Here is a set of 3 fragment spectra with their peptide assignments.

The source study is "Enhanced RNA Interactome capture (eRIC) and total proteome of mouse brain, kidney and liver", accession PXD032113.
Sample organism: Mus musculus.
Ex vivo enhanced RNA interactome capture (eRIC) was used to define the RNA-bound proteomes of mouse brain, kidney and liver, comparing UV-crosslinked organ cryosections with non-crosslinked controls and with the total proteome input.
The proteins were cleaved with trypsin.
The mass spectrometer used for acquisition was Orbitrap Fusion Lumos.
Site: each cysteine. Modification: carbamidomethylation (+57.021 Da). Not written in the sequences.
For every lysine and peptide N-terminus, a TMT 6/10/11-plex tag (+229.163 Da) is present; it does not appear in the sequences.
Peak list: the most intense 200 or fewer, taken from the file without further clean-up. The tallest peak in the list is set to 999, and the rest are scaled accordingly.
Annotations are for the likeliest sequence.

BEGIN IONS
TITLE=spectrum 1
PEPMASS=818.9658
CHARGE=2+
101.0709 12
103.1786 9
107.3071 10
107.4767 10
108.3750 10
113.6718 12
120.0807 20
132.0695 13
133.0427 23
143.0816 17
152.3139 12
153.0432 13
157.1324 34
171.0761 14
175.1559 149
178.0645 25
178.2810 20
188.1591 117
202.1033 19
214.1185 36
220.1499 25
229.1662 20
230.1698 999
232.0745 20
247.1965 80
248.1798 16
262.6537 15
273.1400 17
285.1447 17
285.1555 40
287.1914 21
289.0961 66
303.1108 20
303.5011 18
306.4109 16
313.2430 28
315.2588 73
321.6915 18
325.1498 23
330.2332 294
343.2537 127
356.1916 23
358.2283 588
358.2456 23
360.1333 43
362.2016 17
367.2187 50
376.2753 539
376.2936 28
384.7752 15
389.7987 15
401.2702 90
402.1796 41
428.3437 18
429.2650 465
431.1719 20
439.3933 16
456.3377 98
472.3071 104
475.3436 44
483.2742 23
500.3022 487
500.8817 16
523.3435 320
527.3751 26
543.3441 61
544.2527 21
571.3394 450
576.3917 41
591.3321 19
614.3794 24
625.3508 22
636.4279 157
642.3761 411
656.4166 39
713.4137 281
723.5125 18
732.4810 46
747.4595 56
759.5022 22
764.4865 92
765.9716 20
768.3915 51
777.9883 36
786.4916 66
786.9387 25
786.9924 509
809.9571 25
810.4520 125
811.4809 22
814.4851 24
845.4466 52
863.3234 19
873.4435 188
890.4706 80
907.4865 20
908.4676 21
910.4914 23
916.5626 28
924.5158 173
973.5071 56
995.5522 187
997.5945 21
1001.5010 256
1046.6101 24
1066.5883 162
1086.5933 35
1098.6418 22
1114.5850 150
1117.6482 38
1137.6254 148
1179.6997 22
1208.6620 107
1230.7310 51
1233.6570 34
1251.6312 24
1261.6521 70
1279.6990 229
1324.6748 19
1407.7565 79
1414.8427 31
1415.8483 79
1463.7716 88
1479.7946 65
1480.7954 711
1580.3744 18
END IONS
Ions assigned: 376.28 -> y1, 523.34 -> y2, 636.43 -> y3, 764.49 -> y4, 924.52 -> y5, 995.55 -> y6, 1066.59 -> y7, 1137.63 -> y8, 1208.66 -> y9, 1279.70 -> y10, 358.23 -> b1, 429.27 -> b2, 500.30 -> b3, 571.34 -> b4, 642.38 -> b5, 713.41 -> b6, 873.44 -> b7, 1001.50 -> b8, 1114.59 -> b9, 1261.65 -> b10, 747.46 -> y4-NH3, 907.49 -> y5-NH3, 483.27 -> b3-NH3, 625.35 -> b5-NH3, 330.23 -> a1, 401.27 -> a2, 472.31 -> a3, 543.34 -> a4, 614.38 -> a5, 845.45 -> a7, 973.51 -> a8, 1086.59 -> a9, 1233.66 -> a10, 809.96 -> parent-H2O^2, 810.45 -> parent-NH3^2, 143.08 -> int(AA), 214.12 -> int(AAA), 232.07 -> int(AC), 285.16 -> int(AAAA), 289.10 -> int(CQ), 303.11 -> int(AAC), 360.13 -> int(ACQ), 402.18 -> int(CQL), 431.17 -> int(AACQ), 101.07 -> Q immonium, 120.08 -> F immonium, 133.04 -> C(cam) immonium, 230.17 -> tag ion
Candidates: {"QAAAAACQLFK": "secure, 99%"}
Elemental formula: C67[13C]8H123N17[15N]2O19S | Matched intensity: 67% | Backbone bonds with an ion: 10 of 10

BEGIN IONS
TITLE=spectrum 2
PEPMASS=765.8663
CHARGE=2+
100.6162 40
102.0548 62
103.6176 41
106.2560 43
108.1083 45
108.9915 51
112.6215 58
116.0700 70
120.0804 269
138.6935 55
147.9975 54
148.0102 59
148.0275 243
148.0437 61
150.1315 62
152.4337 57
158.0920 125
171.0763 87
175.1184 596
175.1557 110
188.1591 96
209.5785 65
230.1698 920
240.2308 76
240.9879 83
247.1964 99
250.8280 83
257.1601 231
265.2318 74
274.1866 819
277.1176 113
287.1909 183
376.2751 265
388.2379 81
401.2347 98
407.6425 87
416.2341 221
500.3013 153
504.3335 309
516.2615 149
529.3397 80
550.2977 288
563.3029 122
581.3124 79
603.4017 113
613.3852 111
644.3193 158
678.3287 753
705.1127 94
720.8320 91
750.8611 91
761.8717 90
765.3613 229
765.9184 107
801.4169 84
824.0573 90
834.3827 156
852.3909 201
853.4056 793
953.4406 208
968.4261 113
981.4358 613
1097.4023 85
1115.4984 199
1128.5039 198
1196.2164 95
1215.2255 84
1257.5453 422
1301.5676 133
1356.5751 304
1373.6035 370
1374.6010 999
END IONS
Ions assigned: 175.12 -> y1, 274.19 -> y2, 550.30 -> y4, 853.41 -> y7, 968.43 -> y8, 1115.50 -> y9, 287.19 -> b1, 416.23 -> b2, 563.30 -> b3, 678.33 -> b4, 852.39 -> b6, 981.44 -> b7, 1128.50 -> b8, 1257.55 -> b9, 158.09 -> y1-NH3, 257.16 -> y2-NH3, 834.38 -> b6-H2O, 388.24 -> a2, 953.44 -> a7, 277.12 -> int(EF), 102.05 -> E immonium, 120.08 -> F immonium, 230.17 -> tag ion
Candidates: {"GEFDSSEFEVR": "secure, 99%"}
Elemental formula: C64[13C]4H100N15[15N]O24 | Matched intensity: 55% | Backbone bonds with an ion: 9 of 10 | Source protein: Sorting nexin-7 (Snx7, Q9CY18) | Protein positions: 61-71

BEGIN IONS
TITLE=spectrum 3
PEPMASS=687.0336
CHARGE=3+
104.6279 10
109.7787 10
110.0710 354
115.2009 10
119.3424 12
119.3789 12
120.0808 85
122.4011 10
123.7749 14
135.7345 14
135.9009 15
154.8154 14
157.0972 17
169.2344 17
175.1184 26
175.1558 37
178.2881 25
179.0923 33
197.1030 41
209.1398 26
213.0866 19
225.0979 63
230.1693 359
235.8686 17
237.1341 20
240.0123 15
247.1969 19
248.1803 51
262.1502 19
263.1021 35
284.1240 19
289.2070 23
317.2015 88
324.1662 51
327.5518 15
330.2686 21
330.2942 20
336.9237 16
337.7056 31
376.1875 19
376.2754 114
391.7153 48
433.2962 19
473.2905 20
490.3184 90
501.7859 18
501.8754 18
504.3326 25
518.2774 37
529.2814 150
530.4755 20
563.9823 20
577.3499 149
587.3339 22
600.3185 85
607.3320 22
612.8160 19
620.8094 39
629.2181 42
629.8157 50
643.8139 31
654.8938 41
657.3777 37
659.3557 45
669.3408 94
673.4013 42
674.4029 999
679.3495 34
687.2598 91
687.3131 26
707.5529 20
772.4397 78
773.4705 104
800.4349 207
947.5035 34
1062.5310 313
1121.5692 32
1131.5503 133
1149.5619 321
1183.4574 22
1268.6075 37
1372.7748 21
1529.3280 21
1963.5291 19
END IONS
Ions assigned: 376.28 -> y1, 490.32 -> y2, 577.35 -> y3, 674.40 -> y4, 337.71 -> y4^2, 773.47 -> y5, 317.20 -> b1, 529.28 -> b3, 600.32 -> b4, 800.43 -> b6, 947.50 -> b7, 1062.53 -> b8, 1149.56 -> b9, 643.81 -> b10^2, 473.29 -> y2-NH3, 657.38 -> y4-NH3, 669.34 -> b5-H2O, 1131.55 -> b9-H2O, 1268.61 -> b10-H2O, 289.21 -> a1, 772.44 -> a6, 1121.57 -> a9, 197.10 -> int(SH-CO), 209.14 -> int(HV-CO), 213.09 -> int(PD), 225.10 -> int(SH), 237.13 -> int(HV), 263.10 -> int(FD), 284.12 -> int(PDA), 324.17 -> int(SHV), 376.19 -> int(IFD), 110.07 -> H immonium, 120.08 -> F immonium, 230.17 -> tag ion
Candidates: {"SPDASIFDSHVPSNK": "secure, 99%"}
Elemental formula: C85[13C]8H145N21[15N]2O29 | Matched intensity: 77% | Backbone bonds with an ion: 12 of 14 | Source protein: Zinc finger CCCH domain-containing protein 14 (Zc3h14, Q8BJ05) | Protein positions: 85-99